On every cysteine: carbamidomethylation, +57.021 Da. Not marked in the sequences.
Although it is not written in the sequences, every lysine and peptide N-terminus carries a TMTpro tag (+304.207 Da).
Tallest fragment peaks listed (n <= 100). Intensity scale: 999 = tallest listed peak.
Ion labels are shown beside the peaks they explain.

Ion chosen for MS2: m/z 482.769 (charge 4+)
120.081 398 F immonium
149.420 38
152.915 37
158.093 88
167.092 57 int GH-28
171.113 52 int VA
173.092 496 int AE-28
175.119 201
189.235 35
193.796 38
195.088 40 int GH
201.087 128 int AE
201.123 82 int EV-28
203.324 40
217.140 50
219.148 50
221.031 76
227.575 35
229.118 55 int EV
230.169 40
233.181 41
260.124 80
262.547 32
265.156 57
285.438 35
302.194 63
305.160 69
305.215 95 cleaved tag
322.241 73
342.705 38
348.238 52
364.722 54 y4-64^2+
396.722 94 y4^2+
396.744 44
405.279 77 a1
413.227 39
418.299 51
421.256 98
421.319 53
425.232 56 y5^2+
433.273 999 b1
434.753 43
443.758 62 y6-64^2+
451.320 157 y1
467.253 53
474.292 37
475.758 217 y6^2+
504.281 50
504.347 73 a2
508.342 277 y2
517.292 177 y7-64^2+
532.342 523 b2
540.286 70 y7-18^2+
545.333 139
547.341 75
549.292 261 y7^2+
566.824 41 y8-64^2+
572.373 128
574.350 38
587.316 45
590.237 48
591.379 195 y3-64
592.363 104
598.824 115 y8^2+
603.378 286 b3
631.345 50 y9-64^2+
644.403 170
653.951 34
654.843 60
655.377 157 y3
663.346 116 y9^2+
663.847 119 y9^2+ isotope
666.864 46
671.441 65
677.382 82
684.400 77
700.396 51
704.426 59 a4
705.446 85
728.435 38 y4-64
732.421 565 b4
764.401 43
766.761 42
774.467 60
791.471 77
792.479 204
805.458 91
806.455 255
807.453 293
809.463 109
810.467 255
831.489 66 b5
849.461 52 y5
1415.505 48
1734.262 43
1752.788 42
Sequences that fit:
1) QVAEVFTGHM(ox)GK, probability 99%
PTMs: oxidation on M10
Cleavages seen: 11 of 11
From protein: ATP synthase F(1) complex catalytic subunit beta, mitochondrial (Atp5f1b, P56480)
Residues: 469-480
Neutral mass: 1927.047 Da
Residues the ladder does not order: none

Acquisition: Organism of origin: Mus musculus. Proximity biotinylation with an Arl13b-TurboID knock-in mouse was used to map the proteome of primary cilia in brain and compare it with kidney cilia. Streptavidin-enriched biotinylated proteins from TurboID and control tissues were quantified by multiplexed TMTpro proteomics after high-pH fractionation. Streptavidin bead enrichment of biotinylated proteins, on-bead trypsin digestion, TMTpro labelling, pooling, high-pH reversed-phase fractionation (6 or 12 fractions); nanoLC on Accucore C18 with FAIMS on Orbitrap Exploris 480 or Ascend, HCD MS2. Conditions of this sample: extract: streptavidin-enriched biotinylated proteins; fraction: fraction 7. The protein sample was treated with trypsin for digestion. Fragmented using HCD.